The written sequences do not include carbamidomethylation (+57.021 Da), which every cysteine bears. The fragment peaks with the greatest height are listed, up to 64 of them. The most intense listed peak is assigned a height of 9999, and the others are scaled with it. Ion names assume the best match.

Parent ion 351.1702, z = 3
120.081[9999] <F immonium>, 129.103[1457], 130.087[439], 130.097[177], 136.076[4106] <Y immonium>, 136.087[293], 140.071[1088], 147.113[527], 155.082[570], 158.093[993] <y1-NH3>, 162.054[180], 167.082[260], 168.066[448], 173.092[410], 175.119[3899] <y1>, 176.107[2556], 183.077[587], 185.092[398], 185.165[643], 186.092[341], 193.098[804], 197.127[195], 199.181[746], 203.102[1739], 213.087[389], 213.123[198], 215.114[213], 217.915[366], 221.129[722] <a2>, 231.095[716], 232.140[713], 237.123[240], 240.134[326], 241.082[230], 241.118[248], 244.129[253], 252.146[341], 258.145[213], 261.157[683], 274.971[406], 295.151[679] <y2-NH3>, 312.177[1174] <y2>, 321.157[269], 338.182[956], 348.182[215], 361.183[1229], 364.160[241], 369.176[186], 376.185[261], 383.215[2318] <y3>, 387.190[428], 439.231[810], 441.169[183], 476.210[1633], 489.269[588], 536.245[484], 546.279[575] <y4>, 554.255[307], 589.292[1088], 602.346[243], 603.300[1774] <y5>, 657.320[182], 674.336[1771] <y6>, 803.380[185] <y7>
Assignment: FTEAGYAHR
Estimated confidence: 0.99
Close rivals: -
PTMs: none | Chemical formula: C47H66N14O14 | Calculated mass: 1050.4883 Da | Precursor error: +0.5 ppm | Intensity explained: 50% | Cleavages seen: 7 of 8 | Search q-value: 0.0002 | Protein: Peptidase T (pepT, B4EU85) | Residues: 285-293 | Protein's organism: Proteus mirabilis | Precursor neutral mass: 1050.489 Da | Residues whose order the peaks leave open: F1-T2

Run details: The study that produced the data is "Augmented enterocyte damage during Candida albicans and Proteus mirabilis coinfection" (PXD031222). The study covers Candida albicans and Proteus mirabilis HI4320. Sample conditions: strain: HI4320; medium: KBM cell culture medium; treatment: none (unconditioned medium); time: 5 h. Enzyme: trypsin. MS used: Q Exactive HF.